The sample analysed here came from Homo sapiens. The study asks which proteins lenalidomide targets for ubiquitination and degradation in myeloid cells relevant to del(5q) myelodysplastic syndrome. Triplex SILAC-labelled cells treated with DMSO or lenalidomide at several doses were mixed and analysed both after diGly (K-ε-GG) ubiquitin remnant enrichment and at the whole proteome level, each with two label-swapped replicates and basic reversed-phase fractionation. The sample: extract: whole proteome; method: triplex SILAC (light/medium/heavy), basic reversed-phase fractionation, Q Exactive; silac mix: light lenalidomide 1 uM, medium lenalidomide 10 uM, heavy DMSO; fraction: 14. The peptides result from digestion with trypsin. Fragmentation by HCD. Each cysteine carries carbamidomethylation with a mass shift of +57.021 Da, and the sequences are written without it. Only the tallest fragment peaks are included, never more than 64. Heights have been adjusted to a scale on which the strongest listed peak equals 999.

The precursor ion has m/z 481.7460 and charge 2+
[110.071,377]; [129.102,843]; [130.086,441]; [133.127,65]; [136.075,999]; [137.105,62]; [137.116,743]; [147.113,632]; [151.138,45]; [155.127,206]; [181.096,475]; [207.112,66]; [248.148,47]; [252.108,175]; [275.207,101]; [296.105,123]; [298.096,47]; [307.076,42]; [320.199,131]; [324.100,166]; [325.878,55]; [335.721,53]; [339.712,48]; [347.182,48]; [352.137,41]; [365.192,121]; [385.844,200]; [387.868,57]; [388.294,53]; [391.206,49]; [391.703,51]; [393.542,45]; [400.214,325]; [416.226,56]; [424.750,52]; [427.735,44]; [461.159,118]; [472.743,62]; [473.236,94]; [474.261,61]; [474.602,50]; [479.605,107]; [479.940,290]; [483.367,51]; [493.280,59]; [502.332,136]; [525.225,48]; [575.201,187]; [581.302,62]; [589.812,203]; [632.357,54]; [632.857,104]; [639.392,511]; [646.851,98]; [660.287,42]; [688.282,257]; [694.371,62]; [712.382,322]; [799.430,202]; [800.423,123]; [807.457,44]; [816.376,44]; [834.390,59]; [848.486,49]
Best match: YCHNLKK
Probability correct: 0.99
Mods: only the fixed ones | Molecular formula: C42H67N13O11S | Bonds covered: 6 of 6 | Protein match: Nucleolar protein 8 (NOL8, Q76FK4) | Organism: Homo sapiens | Measured neutral mass: 961.477 Da
Fragment matches: y1 +K at 147.11, y2 +K at 275.21, y3 +L at 388.29, y4 +N at 502.33, y5 +H at 639.39, y5++ at 320.20, y6 +C at 799.43, y6++ at 400.21, b2 +YC at 324.10, b3 +H at 461.16, b4 +N at 575.20, b5 +L at 688.28, b6 +K at 816.38, y1-H2O at 129.10, y1-NH3 at 130.09, y6-NH3++ at 391.70, a2 at 296.11, a5 at 660.29, p-H2O++ at 472.74, p-NH3++ at 473.24, internal HN at 252.11, internal CH at 298.10, internal HNL at 365.19, internal CHNL at 525.23, immonium H at 110.07, immonium Y at 136.08